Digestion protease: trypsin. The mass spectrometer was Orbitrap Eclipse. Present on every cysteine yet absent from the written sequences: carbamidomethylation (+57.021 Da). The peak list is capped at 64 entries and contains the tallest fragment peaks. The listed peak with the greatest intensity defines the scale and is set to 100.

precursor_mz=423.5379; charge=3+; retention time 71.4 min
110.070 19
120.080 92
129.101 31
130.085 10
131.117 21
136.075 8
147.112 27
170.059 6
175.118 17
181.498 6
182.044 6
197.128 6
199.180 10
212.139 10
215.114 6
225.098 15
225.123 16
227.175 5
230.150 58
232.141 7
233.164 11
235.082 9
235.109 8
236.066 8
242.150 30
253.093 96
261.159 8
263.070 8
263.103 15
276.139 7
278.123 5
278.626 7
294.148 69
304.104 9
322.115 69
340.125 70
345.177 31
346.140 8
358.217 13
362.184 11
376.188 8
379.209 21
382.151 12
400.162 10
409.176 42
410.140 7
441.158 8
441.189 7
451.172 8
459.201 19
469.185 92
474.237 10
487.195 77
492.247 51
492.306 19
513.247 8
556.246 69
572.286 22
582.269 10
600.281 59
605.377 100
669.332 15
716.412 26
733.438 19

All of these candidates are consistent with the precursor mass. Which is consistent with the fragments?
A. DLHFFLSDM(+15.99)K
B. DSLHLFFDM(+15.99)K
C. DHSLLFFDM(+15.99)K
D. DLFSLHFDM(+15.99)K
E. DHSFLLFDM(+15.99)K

DHSFLLFDM(+15.99)K, labeled E. Matched b and y ions: 4 for A, 5 for B, 7 for C, 6 for D and 10 for E.

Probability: 99%
Fragment annotation:
110.070 Imm-H
120.080 Imm-F
129.101 y1-H2O
130.085 y1-NH3
147.112 y1
199.180 internal LL-CO
225.098 a2
227.175 internal LL
230.150 y2-CH4SO
233.164 internal FL-CO
235.082 b2-H2O
235.109 internal SF
253.093 b2
261.159 internal FL
263.070 internal DM(+15.99)
263.103 internal FD
276.139 y2-H2O
278.626 y4++
294.148 y2
322.115 b3-H2O
340.125 b3
345.177 y3-CH4SO
376.188 internal LFD
409.176 y3
410.140 internal FDM(+15.99)
459.201 a4
469.185 b4-H2O
487.195 b4
492.247 y4-CH4SO
556.246 y4
572.286 a5
582.269 b5-H2O
600.281 b5
669.332 y5